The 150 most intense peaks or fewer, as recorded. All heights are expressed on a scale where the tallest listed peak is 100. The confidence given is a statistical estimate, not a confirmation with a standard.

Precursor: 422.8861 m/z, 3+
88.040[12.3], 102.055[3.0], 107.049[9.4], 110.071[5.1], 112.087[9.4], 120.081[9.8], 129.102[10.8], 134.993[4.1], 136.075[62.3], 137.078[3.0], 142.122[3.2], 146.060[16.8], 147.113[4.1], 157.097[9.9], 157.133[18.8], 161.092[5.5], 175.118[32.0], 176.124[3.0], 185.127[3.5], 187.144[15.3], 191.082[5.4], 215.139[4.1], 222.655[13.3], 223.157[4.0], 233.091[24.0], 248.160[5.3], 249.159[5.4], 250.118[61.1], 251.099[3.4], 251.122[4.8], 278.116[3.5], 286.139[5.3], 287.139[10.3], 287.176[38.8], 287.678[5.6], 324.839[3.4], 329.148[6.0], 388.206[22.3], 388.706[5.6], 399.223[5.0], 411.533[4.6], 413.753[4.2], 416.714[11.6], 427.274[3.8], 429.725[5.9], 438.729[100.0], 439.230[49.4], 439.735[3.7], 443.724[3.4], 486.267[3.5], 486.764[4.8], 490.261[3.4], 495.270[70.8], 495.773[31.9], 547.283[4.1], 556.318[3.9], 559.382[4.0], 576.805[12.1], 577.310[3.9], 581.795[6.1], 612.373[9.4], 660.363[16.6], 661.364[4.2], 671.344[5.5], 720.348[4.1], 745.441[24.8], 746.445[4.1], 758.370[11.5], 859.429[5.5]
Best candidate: NYITSDELRR (99%)
Mods: none
Precursor mass error: +0.0 ppm
Matched intensity: 68%
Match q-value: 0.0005
Precursor neutral mass: 1265.636 Da
What each peak is: immonium D at 88.040, immonium E at 102.055, immonium R-NH3 at 112.087, immonium Y at 136.075, immonium Y 13C at 137.078, y1 at 175.118, y1 13C at 176.124, int IT-CO at 187.144, int IT at 215.139, y3²⁺ at 222.655, y3²⁺ 13C at 223.157, a2 at 250.118, a2 13C at 251.122, b2 at 278.116, y4²⁺ at 287.176, y4²⁺ 13C at 287.678, y6²⁺ at 388.206, y6²⁺ 13C at 388.706, y3-NH3 at 427.274, y7-H2O²⁺ at 429.725, y7²⁺ at 438.729, y7²⁺ 13C at 439.230, y7²⁺ 13C2 at 439.735, y8-H2O²⁺ at 486.267, y8²⁺ at 495.270, y8²⁺ 13C at 495.773, y4-NH3 at 556.318, y9²⁺ at 576.805, y9²⁺ 13C at 577.310, y5-NH3 at 671.344, y6-NH3 at 758.370, y7-NH3 at 859.429

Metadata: Organism(s): Xenopus laevis. Proteolysis: trypsin. Measured on Q Exactive Plus.